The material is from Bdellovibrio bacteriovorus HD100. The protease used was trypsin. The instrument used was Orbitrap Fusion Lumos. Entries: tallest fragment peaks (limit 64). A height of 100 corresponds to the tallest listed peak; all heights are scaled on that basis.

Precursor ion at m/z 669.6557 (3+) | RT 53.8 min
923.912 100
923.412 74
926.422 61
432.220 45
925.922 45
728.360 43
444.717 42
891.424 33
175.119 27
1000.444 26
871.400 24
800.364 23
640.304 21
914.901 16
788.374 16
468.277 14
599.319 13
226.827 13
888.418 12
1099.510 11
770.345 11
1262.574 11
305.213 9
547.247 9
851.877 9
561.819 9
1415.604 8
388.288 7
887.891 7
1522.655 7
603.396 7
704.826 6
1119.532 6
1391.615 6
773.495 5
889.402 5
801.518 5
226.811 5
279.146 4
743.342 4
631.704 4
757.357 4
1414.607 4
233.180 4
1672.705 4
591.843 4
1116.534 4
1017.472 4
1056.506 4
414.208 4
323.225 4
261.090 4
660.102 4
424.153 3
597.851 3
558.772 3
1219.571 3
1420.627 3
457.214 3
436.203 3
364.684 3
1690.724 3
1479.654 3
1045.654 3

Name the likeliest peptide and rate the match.
1. (+304.21)-YMEYVEAGGRDQER, probability 0.99

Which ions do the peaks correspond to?
175.119 y1, 261.090 ME internal, 305.213 intact tag, 414.208 y3-H2O, 424.153 MEY internal, 432.220 y3, 436.203 y8-NH3 2+, 444.717 y8 2+, 457.214 GRDQ internal, 468.277 b1, 547.247 y4, 558.772 y10 2+, 599.319 b2, 640.304 y11 2+, 704.826 y12 2+, 728.360 b3, 743.342 y6-NH3, 770.345 y13 2+, 788.374 b11 2+, 800.364 y7-NH3, 871.400 y8-NH3, 891.424 b4, 1000.444 y9-NH3, 1017.472 y9, 1099.510 y10-NH3, 1116.534 y10, 1119.532 b6, 1262.574 y11-NH3, 1391.615 y12-NH3, 1522.655 y13-NH3

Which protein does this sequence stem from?
Adventurous gliding motility protein U (agmU, Q6MPL7), residues 845 to 858.

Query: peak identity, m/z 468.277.
Assignment for m/z 468.277: b1, i.e. the first residue (Y), charge 1+.

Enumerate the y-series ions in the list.
y1, y3, y4, y8, y9, y10, y11, y12 and y13.